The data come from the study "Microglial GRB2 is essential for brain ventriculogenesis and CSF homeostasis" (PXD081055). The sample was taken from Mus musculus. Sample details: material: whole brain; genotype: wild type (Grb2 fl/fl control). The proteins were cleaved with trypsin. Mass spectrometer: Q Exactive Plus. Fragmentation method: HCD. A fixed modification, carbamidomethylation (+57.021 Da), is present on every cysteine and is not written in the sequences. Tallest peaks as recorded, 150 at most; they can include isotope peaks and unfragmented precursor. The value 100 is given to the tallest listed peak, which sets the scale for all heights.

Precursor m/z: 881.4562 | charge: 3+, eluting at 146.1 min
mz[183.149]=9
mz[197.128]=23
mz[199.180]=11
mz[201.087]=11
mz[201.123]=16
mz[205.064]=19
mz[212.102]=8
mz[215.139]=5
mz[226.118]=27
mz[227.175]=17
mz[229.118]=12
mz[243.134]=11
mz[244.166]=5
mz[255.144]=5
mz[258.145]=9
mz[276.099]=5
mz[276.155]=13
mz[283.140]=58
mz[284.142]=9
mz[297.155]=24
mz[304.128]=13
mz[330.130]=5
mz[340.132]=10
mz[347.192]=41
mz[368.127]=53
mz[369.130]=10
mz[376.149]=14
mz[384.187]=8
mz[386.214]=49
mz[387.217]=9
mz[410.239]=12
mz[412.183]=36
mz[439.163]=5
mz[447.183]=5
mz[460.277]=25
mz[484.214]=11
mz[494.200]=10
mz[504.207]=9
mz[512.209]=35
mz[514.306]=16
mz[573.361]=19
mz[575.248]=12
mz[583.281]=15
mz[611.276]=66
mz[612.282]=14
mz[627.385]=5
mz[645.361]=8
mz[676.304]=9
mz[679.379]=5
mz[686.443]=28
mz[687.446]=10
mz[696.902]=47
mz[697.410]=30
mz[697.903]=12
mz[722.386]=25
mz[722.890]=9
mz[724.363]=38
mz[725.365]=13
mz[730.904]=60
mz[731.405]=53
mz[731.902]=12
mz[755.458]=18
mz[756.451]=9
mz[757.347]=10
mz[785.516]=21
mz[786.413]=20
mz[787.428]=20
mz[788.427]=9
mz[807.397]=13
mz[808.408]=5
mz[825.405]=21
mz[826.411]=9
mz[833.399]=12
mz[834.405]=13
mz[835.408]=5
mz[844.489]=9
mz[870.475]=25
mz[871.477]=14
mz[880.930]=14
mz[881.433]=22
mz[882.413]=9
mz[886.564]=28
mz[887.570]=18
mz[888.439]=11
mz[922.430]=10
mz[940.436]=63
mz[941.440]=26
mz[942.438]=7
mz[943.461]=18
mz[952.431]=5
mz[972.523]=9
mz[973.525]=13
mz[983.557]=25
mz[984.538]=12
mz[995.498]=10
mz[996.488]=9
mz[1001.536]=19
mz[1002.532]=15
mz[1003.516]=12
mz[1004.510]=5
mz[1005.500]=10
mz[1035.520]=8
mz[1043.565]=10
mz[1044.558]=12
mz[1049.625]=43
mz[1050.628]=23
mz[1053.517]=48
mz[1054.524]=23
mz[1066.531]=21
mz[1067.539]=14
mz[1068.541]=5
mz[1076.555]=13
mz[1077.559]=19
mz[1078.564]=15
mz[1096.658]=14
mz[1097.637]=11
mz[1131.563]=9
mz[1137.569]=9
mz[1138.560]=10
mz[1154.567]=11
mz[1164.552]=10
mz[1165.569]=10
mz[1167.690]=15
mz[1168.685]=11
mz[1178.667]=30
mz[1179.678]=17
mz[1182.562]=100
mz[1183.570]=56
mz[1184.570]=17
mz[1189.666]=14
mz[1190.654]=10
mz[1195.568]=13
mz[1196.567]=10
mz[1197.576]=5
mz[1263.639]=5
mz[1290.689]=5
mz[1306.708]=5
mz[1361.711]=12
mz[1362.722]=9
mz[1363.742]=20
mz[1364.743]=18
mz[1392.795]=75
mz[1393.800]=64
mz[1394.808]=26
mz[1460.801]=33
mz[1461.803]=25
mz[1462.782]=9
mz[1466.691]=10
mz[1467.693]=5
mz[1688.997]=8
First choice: DATSHVLTDLEPGQEYTVLLIAEK
Assignment confidence: 99%
PTMs: none; Elemental formula: C117H188N28O41; Error: -0.7 ppm; Backbone bonds with an ion: 18 of 23; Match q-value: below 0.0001; Source protein: Tenascin (Tnc, Q80YX1); Organism: Mus musculus; Stretches of unproven order: D1-H5, E23-K24
Annotated peaks:
b11: 1182.56
b6: 611.28
b9: 940.44
y13^2: 730.90
internal PGQ: 283.14
b11 13C: 1183.57
y13^2 13C: 731.41
b10: 1053.52
y9: 1049.63
y3: 347.19
b7: 724.36
internal EPGQ: 412.18
b5: 512.21
y13: 1460.80
y10: 1178.67
y8: 886.56
y6: 686.44
b9 13C: 941.44
y13-NH3^2: 722.39
y4: 460.28
y13 13C: 1461.80
y9 13C: 1050.63
internal LT-H2O: 197.13
b10 13C: 1054.52
y7: 785.52
b8: 825.41
y14-H2O^2: 786.41
y12: 1363.74
y5: 573.36
y8 13C: 887.57
y12 13C: 1364.74
b11 13C2: 1184.57
internal LL: 227.18
y10 13C: 1179.68
internal TV: 201.12
a6: 583.28
b6 13C: 612.28
y2: 276.16
b8-H2O: 807.40
b7 13C: 725.37
y13^2 13C2: 731.90
internal PGQEY: 575.25
internal DL: 229.12
a11: 1154.57
a5: 484.21
internal LL-CO: 199.18
internal AE: 201.09
internal LE: 243.13
b9-H2O: 922.43
b11-H2O: 1164.55
y6 13C: 687.45
b5-H2O: 494.20
y13-NH3^2 13C: 722.89
b8 13C: 826.41
internal PGQ 13C: 284.14
y2-H2O: 258.15
y11-NH3^2: 645.36
b9 13C2: 942.44
b8-H2O 13C: 808.41
y11: 1306.71
internal LT: 215.14